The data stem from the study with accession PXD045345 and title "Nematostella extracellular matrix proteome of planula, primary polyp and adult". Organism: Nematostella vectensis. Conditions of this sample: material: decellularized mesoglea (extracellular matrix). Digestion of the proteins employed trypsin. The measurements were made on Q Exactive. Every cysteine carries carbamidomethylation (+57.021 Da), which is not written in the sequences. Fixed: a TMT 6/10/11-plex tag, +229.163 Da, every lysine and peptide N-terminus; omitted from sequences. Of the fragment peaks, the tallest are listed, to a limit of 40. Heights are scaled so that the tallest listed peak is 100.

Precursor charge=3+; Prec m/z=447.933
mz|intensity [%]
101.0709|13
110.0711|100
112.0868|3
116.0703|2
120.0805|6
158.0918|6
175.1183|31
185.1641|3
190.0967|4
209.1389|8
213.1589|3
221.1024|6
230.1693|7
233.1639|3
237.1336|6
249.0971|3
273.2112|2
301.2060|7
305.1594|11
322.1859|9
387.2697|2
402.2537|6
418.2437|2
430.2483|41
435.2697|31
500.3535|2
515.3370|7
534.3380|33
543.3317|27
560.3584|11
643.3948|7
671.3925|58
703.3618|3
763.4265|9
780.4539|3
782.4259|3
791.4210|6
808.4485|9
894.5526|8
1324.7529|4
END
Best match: AELQHVIFR - 99%
Modified residues: only the fixed ones
Calculated mass: 1340.7768 Da
Intensity explained: 89%
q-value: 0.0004
Order taken from the database: none
Peaks accounted for: 101.0709 = Q immonium, 110.0711 = H immonium, 112.0868 = R-NH3 immonium, 120.0805 = F immonium, 158.0918 = y1-NH3, 175.1183 = y1, 185.1641 = int. VI-CO, 209.1389 = int. HV-CO, 213.1589 = int. VI, 230.1693 = tag ion, 237.1336 = int. HV, 273.2112 = a1, 301.2060 = b1, 305.1594 = y2-NH3, 322.1859 = y2, 402.2537 = a2, 418.2437 = y3-NH3, 430.2483 = b2, 435.2697 = y3, 515.3370 = a3, 534.3380 = y4, 543.3317 = b3, 643.3948 = a4, 671.3925 = b4, 780.4539 = a5, 782.4259 = y6-NH3, 791.4210 = b5-NH3, 808.4485 = b5